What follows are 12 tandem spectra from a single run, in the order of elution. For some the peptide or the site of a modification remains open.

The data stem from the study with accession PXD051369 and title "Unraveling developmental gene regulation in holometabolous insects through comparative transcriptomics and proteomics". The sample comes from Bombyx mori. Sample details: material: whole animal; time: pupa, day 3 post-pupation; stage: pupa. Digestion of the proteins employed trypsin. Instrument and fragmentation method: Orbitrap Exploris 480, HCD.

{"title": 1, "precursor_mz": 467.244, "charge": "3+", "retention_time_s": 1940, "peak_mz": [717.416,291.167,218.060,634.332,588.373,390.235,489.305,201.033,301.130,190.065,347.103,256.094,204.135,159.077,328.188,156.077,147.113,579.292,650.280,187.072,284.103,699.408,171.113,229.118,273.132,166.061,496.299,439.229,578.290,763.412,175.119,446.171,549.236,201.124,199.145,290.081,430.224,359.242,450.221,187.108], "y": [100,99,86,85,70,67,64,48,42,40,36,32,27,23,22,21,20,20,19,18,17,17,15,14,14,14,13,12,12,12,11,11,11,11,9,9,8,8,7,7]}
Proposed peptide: PQQAQDVHHALR - long shot
Peak annotations: 175.119: y1 +R | 359.242: y3 +AL | 496.299: y4 +H | 579.292: y10-NH3^2+ | 650.280: b6-H2O

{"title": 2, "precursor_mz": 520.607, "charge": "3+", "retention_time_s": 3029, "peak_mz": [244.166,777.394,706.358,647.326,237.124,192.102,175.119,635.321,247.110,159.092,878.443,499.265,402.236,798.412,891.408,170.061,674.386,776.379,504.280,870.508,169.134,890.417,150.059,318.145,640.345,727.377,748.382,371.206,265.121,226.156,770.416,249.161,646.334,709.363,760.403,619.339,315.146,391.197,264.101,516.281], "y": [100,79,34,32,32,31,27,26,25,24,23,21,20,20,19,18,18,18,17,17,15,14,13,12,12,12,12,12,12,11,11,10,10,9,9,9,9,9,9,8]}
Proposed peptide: WQM[+15.9949]VQPVGDKLNK via the M+1 peak - toss-up
Peak annotations: 674.386: y6 | 870.508: y8 +PV | 315.146: b2 +WQ | 159.092: W immonium

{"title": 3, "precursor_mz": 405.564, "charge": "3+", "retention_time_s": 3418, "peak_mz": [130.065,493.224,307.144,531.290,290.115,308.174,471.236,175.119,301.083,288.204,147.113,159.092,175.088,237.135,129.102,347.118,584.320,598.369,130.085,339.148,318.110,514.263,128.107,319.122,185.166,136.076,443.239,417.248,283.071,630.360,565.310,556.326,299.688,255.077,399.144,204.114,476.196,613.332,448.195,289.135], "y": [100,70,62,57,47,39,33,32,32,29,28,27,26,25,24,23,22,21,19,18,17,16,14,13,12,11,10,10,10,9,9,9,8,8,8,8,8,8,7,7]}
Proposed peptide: VHAYIVNELR via the M+1 peak - near certain
Peak annotations: 175.119: y1 +R | 288.204: y2 +L | 417.248: y3 +E | 531.290: y4 +N | 630.360: y5 +V | 237.135: b2 +VH | 308.174: b3 +A | 471.236: b4 +Y | 584.320: b5 +I | 514.263: y4-NH3 | 613.332: y5-NH3 | 443.239: a4 | 556.326: a5 | 136.076: Y immonium

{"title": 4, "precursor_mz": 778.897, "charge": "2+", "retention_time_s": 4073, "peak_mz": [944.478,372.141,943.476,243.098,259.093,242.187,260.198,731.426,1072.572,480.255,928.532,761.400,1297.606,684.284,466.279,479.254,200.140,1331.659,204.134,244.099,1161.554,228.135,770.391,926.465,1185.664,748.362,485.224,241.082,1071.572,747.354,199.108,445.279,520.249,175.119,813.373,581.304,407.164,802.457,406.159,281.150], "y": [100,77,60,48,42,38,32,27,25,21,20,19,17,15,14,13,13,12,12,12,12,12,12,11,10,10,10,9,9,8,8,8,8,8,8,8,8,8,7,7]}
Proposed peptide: [+43.0058]-AEELKPVNEEDLK - long shot
Peak annotations: 260.198: y2 +LK | 747.354: y6 | 943.476: y8 +PV | 1071.572: y9 +K | 1297.606: b11 | 242.187: y2-H2O | 770.391: parent-NH3^2+

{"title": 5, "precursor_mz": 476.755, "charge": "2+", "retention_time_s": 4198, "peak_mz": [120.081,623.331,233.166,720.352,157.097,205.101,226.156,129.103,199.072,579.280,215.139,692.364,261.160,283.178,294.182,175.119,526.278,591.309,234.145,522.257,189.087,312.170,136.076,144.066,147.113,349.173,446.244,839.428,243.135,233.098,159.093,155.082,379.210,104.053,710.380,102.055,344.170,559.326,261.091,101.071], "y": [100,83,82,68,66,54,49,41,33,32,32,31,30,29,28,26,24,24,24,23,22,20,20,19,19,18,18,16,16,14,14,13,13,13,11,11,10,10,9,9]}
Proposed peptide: LEFTIN[+0.9840]SK - very likely
Peak annotations: 147.113: y1 +K | 234.145: y2 +S | 349.173: y3 +N[+0.9840] | 710.380: y6 +FTI | 243.135: b2 +LE | 129.103: y1-H2O | 692.364: y6-H2O | 215.139: a2 | 102.055: E immonium | 120.081: F immonium

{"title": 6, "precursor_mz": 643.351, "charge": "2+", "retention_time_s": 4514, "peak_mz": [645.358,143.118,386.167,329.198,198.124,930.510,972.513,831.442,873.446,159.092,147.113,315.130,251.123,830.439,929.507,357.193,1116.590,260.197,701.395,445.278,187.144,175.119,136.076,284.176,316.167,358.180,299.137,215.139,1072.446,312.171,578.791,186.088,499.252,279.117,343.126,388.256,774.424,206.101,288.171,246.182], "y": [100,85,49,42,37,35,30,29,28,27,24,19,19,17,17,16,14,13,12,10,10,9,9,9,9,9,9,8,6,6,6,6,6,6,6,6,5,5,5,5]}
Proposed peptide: [+57.0215]-LWVGNGQDIVK - toss-up
Peak annotations: 147.113: y1 +K | 246.182: y2 +V | 830.439: y8 | 929.507: y9 +V | 357.193: b2 +[+57.0215]-LW | 143.118: a1 | 329.198: a2 | 159.092: W immonium

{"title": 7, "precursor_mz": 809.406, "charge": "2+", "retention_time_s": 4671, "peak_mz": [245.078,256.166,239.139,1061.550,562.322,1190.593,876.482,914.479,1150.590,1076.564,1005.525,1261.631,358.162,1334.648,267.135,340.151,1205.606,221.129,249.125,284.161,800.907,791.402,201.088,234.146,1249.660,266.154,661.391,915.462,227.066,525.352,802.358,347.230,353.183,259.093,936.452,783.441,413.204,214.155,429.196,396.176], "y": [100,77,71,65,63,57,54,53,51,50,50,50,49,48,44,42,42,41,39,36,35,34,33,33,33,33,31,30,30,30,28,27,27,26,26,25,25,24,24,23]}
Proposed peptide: [+42.0106]-QLEEAESQVSQLSK - toss-up
Peak annotations: 234.146: y2 +SK | 347.230: y3 +L | 562.322: y5 +SQ | 661.391: y6 +V | 876.482: y8 +SQ | 1005.525: y9 +E | 1076.564: y10 +A | 1205.606: y11 +E | 1334.648: y12 +E | 284.161: b2 +[+42.0106]-QL | 413.204: b3 +E | 266.154: b2-H2O | 267.135: b2-NH3 | 396.176: b3-NH3 | 256.166: a2

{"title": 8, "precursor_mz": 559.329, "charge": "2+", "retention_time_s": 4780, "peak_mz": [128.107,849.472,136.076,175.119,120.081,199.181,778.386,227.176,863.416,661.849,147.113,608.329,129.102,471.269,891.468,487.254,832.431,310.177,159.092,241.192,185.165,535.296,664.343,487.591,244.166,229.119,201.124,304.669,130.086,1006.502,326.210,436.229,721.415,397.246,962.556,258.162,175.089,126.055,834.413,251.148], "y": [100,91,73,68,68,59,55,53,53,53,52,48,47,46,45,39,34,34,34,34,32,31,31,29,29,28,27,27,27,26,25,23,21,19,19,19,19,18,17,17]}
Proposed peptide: [+42.0106]-LLGALHGAAPR - likely
Peak annotations: 175.119: y1 +R | 471.269: y5 | 608.329: y6 +H | 304.669: y6^2+ | 721.415: y7 +L | 849.472: y9 +GA | 962.556: y10 +L | 326.210: b3 +[+42.0106]-LLG | 397.246: b4 +A | 128.107: a1 | 241.192: a2

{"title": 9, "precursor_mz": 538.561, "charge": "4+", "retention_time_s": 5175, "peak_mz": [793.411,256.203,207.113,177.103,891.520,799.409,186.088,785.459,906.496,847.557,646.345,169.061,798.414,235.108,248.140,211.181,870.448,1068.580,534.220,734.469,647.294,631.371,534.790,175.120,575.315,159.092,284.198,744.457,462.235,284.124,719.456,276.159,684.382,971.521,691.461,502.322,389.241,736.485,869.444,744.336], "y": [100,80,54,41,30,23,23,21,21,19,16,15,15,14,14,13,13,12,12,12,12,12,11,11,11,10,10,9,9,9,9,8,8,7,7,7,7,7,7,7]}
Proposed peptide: AYLAARPPLKPADPLLWEK via the M+2 peak - very likely
Peak annotations: 276.159: y2 +EK | 462.235: y3 +W | 575.315: y4 +L | 785.459: y6 +PL | 971.521: y8 +AD | 1068.580: y9 +P | 534.790: y9^2+ | 235.108: b2 +AY | 207.113: a2 | 284.124: internal-PAD | 159.092: W immonium

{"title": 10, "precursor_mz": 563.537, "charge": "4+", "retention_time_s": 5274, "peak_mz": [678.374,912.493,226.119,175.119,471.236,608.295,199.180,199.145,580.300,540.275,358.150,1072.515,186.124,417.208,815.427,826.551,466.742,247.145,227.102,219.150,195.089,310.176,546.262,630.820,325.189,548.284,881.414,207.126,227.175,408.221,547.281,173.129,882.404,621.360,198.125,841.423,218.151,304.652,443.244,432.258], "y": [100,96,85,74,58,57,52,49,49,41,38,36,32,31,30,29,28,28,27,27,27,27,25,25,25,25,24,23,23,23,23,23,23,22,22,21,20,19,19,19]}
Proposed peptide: HGYLHPQVFVC[+57.0215]PHGWIFR via the M+1 peak - near certain
Protein: Chitin-binding type-2 domain-containing protein (A0A8R2AI89)
Peak annotations: 175.119: y1 +R | 621.360: y4 +WIF | 678.374: y5 +G | 815.427: y6 +H | 408.221: y6^2+ | 912.493: y7 +P | 1072.515: y8 +C[+57.0215] | 548.284: y13^3+ | 195.089: b2 +HG | 358.150: b3 +Y | 471.236: b4 +L | 608.295: b5 +H | 304.652: b5^2+ | 417.208: b7^2+ +PQ | 466.742: b8^2+ +V | 540.275: b9^2+ +F | 443.244: a4 | 580.300: a5 | 198.125: internal-PQ-CO | 219.150: internal-VF-CO | 226.119: internal-PQ | 247.145: internal-VF | 325.189: internal-PQV

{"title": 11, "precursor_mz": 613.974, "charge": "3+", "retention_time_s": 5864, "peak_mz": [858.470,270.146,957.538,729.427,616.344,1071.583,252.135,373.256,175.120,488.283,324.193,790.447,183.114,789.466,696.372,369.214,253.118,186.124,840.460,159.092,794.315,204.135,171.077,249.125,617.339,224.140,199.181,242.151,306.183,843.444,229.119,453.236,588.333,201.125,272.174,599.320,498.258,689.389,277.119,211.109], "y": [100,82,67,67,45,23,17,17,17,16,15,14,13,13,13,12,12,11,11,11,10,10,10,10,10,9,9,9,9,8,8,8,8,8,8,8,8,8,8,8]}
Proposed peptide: FEDTTEALAATTAAIEGK via the M+1 peak - likely
Peak annotations: 204.135: y2 +GK | 588.333: y6 | 689.389: y7 +T | 277.119: b2 +FE | 794.315: b7 | 186.124: y2-H2O | 843.444: y9-H2O | 249.125: a2

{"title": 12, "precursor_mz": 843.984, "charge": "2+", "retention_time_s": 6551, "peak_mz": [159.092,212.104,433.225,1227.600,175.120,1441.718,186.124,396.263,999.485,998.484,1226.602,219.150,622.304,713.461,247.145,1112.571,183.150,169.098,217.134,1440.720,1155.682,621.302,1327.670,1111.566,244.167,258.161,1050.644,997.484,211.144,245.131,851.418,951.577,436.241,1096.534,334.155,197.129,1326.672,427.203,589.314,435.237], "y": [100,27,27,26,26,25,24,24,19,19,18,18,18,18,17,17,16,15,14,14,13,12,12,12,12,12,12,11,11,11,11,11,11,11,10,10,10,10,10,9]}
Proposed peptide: VFWVGVQSAPIK[+57.0215]IVS - long shot
Peak annotations: 713.461: y6 | 1155.682: y11 | 247.145: b2 +VF | 433.225: b3 +W | 589.314: b5 +VG | 219.150: a2 | 396.263: internal-PIK[+57.0215] | 159.092: W immonium